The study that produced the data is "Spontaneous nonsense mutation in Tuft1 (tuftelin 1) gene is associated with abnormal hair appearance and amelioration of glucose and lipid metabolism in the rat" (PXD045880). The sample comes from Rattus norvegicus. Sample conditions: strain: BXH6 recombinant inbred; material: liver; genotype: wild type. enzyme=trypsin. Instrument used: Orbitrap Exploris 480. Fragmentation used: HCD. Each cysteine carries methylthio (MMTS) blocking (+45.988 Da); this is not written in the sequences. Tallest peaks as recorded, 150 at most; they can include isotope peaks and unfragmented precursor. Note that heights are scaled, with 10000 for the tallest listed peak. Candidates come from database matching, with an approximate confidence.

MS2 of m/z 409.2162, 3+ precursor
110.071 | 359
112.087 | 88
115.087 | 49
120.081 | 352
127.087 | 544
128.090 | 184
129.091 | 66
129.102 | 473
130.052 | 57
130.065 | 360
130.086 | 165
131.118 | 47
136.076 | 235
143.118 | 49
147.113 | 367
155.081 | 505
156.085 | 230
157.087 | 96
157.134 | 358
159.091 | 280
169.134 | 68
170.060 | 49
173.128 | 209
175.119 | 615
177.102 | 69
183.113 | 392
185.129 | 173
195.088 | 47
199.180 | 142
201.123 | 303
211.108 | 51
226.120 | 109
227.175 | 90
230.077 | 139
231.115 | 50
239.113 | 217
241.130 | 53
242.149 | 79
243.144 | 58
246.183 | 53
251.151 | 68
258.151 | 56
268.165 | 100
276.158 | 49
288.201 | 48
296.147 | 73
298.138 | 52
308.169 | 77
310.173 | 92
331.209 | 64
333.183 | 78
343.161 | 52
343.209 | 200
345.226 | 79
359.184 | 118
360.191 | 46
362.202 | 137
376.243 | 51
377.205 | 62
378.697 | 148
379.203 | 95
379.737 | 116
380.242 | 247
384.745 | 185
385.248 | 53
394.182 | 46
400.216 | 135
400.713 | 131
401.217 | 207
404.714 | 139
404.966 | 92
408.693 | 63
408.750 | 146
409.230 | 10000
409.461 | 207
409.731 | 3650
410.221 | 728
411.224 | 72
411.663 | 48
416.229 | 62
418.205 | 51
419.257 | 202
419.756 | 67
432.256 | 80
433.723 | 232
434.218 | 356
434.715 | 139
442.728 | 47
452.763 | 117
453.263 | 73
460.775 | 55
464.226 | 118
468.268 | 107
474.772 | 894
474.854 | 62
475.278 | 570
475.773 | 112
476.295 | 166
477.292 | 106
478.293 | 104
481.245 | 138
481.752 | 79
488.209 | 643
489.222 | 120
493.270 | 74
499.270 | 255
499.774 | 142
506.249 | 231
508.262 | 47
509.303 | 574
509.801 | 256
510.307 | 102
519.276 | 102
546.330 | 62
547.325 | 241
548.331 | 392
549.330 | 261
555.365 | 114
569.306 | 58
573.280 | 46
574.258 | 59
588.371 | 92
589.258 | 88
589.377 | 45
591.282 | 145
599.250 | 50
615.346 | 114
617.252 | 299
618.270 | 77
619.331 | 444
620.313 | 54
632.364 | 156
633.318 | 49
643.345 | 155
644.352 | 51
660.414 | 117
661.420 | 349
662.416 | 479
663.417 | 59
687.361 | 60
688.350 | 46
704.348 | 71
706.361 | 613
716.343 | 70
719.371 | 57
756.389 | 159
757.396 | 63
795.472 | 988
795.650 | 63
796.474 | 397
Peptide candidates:
- EVLQHLETEK 90%
Modifications: none
Chemical formula: C53H88N14O19
Calculated monoisotopic mass: 1224.6350 Da
Intensity explained: 11%
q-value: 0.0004
Protein match: Geranylgeranyl transferase type-2 subunit alpha (Rabggta, Q08602)
Measured neutral mass: 1224.627 Da
Order not fixed by the main ion series: E1-V2
Fragment annotation: 147.113 -> y1 | 276.158 -> y2 | 377.205 -> y3 | 506.249 -> y4 | 619.331 -> y5 | 310.173 -> y5++ | 756.389 -> y6 | 378.697 -> y6++ | 442.728 -> y7++ | 499.270 -> y8++ | 333.183 -> y8+++ | 129.102 -> y1-H2O | 130.086 -> y1-NH3 | 489.222 -> y4-NH3 | 433.723 -> y7-H2O++ | 434.218 -> y7-NH3++ | 211.108 -> b2-H2O | 416.229 -> b7-H2O++ | 201.123 -> a2 | 110.071 -> immonium H | 434.715 -> y7-NH3++ M+1 | 499.774 -> y8++ M+1 | 757.396 -> y6 M+1